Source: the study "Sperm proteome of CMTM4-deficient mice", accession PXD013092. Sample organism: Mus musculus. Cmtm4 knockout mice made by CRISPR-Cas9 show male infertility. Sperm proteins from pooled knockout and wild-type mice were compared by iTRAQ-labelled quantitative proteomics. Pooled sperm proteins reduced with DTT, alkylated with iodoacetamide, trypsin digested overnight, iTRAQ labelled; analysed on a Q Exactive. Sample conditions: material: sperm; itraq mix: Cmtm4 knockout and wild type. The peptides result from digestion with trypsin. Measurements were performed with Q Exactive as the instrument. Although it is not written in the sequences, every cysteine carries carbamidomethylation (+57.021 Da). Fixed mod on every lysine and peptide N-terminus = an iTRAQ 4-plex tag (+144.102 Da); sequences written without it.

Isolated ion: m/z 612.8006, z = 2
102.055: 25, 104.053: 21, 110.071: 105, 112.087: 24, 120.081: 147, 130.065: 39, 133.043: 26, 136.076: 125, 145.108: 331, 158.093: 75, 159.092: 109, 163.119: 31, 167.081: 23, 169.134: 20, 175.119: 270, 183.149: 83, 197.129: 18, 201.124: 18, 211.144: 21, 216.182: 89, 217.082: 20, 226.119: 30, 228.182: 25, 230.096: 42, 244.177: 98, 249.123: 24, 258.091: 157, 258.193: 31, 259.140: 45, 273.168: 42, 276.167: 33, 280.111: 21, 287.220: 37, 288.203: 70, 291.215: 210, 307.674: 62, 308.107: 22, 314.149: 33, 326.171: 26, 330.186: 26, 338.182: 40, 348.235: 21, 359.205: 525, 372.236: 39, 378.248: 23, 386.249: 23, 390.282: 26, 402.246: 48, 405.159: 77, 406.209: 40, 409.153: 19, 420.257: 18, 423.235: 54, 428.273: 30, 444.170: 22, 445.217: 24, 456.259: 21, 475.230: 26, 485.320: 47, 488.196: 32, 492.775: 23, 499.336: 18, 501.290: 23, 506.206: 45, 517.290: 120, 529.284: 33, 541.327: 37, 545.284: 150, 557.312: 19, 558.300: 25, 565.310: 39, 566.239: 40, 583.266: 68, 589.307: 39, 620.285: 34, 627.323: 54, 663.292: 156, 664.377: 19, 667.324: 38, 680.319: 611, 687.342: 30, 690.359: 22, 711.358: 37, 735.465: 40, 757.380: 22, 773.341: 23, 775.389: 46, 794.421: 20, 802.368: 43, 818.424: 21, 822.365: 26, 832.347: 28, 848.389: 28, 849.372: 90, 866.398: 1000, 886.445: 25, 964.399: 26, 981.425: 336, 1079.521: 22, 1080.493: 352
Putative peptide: VDWPCFTR (0.99)
Modifications: only the fixed ones | Chemical formula: C53[13C]3H81N14[15N]O14S | Theoretical neutral mass: 1223.5879 Da | Error: -1.0 ppm | Bonds covered: 7 of 7 | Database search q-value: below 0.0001 | Protein's organism: Mus musculus | Observed mass: 1223.587 Da | Residues whose order the peaks leave open: none
Peak labels: R-NH3 immonium (112.09), F immonium (120.08), C(cam) immonium (133.04), tag ion (145.11), y1-NH3 (158.09), W immonium (159.09), y1 (175.12), a1 (216.18), int(PC-CO) (230.10), b1 (244.18), int(FT) (249.12), int(PC) (258.09), y2-NH3 (259.14), y2 (276.17), int(CF-CO) (280.11), int(CF) (308.11), b2 (359.21), int(PCF) (405.16), y3-NH3 (406.21), int(CFT) (409.15), y3 (423.24), int(WPC) (444.17), int(PCFT) (506.21), a3 (517.29), b3 (545.28), y4-NH3 (566.24), y4 (583.27), y5-NH3 (663.29), y5 (680.32), b5 (802.37), y6-H2O (848.39), y6-NH3 (849.37), y6 (866.40), y7-NH3 (964.40), y7 (981.43)